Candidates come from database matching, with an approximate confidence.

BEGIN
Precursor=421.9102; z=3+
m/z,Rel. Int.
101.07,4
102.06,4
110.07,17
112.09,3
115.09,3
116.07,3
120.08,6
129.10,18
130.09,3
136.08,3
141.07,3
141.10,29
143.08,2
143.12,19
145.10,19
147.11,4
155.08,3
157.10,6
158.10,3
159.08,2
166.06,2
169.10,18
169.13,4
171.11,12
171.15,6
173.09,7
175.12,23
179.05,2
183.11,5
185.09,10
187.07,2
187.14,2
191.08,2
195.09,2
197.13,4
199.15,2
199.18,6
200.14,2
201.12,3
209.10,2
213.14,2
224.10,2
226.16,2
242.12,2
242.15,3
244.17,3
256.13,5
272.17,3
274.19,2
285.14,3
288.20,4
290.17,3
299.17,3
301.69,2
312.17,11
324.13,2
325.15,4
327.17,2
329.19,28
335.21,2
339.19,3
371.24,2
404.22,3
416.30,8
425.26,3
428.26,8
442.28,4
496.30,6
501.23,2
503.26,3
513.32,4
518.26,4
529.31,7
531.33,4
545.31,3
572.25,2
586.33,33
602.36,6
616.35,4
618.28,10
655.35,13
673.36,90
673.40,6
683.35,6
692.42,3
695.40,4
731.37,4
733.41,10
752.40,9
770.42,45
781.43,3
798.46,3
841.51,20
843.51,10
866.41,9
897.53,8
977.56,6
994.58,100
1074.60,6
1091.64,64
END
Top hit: TAPPVERPVAAR 99%
Modifications: none; Theoretical neutral mass: 1262.7095 Da; Precursor error: -0.6 ppm; Share of listed intensity explained: 29%; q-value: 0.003; Protein: D-glycero-beta-D-manno-heptose 1-phosphate adenylyltransferase (hldE, A0ABY3YXY9); Organism: Streptomyces rimosus; Neutral mass: 1262.709 Da
Interpreted peaks:
a2	145.10
b2-H2O	155.08
y1-NH3	158.10
b2	173.09
y1	175.12
a3	242.15
y6^2	335.21
y5	513.32
b11^2	545.31
y7-NH3	781.43
y7	798.46
y8	897.53
y9-NH3	977.56
y9	994.58
y10-NH3	1074.60
y10	1091.64

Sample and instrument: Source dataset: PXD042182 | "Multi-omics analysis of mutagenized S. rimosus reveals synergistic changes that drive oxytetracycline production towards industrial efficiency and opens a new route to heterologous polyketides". Source species: Streptomyces rimosus subsp. rimosus. The proteins underwent trypsin digestion. Mass spectrometer used: Q Exactive HF. The peak lists were processed by MaxQuant, which moves fragments of known charge to their 1+ m/z.